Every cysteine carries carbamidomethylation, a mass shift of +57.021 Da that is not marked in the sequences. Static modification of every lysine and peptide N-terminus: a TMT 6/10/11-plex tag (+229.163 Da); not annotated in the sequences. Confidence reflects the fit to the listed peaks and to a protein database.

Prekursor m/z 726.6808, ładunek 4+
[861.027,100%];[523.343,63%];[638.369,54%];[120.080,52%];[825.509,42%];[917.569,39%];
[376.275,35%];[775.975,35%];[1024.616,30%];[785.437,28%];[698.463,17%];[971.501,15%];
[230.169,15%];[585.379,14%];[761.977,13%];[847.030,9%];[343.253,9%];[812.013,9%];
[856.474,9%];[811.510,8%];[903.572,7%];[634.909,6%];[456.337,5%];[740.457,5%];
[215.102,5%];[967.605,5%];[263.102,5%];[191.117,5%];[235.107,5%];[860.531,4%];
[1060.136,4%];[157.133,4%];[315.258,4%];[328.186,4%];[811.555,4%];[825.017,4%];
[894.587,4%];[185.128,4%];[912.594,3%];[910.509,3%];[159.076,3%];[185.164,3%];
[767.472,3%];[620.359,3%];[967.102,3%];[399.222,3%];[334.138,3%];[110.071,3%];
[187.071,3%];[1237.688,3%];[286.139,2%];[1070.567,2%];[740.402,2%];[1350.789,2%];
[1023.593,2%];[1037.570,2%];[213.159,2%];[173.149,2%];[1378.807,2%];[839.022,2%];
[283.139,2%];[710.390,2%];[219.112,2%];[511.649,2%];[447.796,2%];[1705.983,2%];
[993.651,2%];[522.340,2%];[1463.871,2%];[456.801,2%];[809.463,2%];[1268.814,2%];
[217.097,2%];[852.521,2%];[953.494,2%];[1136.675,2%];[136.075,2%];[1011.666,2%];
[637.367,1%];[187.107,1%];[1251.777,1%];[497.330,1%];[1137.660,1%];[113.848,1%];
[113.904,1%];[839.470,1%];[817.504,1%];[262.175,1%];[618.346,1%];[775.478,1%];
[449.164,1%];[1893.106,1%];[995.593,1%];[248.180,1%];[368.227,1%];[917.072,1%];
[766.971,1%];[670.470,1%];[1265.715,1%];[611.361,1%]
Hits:
1. ILELLTVTRPNAVALVDAFDFK	almost certain, 99%
Modifications: only the fixed ones
Molecular formula: C130[13C]8H225N29[15N]2O36
Calculated mass: 2902.6938 Da
Explained intensity: 85%
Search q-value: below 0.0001
Neutral mass: 2902.694 Da
Residues the ladder does not order: T8-R9, P10-N11
Ions assigned: y1 = 376.28 | y2 = 523.34 | y2^2+ = 262.18 | y3 = 638.37 | y4 = 785.44 | y5 = 856.47 | y6 = 971.50 | y7 = 1070.57 | b1 = 343.25 | b2 = 456.34 | b3 = 585.38 | b4 = 698.46 | b5 = 811.56 | b6 = 912.59 | b7 = 1011.67 | b9 = 1268.81 | b9^2+ = 634.91 | b11^2+ = 740.46 | b12^2+ = 775.98 | b13^2+ = 825.51 | b14^2+ = 861.03 | b15^2+ = 917.57 | b16^2+ = 967.10 | b17^2+ = 1024.62 | b18^2+ = 1060.14 | y3-H2O = 620.36 | y6-H2O = 953.49 | b6-H2O = 894.59 | b7-H2O = 993.65 | b9-NH3 = 1251.78 | b12-H2O^2+ = 766.97 | b14-NH3^2+ = 852.52 | a1 = 315.26 | a4 = 670.47 | int AL-CO = 157.13 | int DA-CO = 159.08 | int AL = 185.13 | int LV-CO = 185.16 | int DA = 187.07 | int VD-CO = 187.11 | int AF-CO = 191.12 | int LV = 213.16 | int VD = 215.10 | int AF = 219.11 | int FD-CO = 235.11 | int FD = 263.10 | int PNA = 283.14 | int VDA = 286.14 | int LVD = 328.19 | int DAF = 334.14 | int ALVD = 399.22 | int DAFD = 449.16 | F immonium = 120.08 | whole tag = 230.17 | b16^2+ 13C = 967.61

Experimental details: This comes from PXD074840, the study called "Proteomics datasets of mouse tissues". Sampled organism(s): Mus musculus. Protease used: trypsin. Acquired on Orbitrap Exploris 240 with HCD.